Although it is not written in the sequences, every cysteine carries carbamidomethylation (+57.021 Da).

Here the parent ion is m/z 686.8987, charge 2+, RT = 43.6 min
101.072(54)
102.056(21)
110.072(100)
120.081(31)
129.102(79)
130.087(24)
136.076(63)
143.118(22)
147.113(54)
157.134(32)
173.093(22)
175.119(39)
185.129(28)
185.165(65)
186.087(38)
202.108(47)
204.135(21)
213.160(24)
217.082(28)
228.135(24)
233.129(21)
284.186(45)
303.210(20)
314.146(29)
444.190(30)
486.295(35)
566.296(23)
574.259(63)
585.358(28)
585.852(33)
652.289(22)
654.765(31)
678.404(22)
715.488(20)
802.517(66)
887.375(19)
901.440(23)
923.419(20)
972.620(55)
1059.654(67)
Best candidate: ANQSGLSSLVLRK
Match probability: 0.99
Mods: none; Intensity explained: 37%; Backbone bonds with an ion: 6 of 12; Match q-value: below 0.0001; Protein: Serine/threonine-protein phosphatase (PP, D8LS29); Location: 400-412; Taxon: Ectocarpus siliculosus; Neutral mass: 1371.783 Da
Marked peaks:
ion	m/z
y1-H2O	129.10
y10	1059.65
y7	802.52
y9	972.62
imm Q	101.07
y1	147.11
b2	186.09
y11-NH3²⁺	585.85
b3	314.15
y11-H2O²⁺	585.36
y1-NH3	130.09
y6	715.49

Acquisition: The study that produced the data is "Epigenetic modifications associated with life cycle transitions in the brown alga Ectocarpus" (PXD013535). Species of origin: Ectocarpus siliculosus. Sample details: strain: Ec32; material: histones from isolated nuclei; extract: acid-extracted histones, SDS-PAGE gel band, protease digest. Digested with trypsin. Tandem mass spectra were obtained on Q Exactive HF-X by means of HCD fragmentation.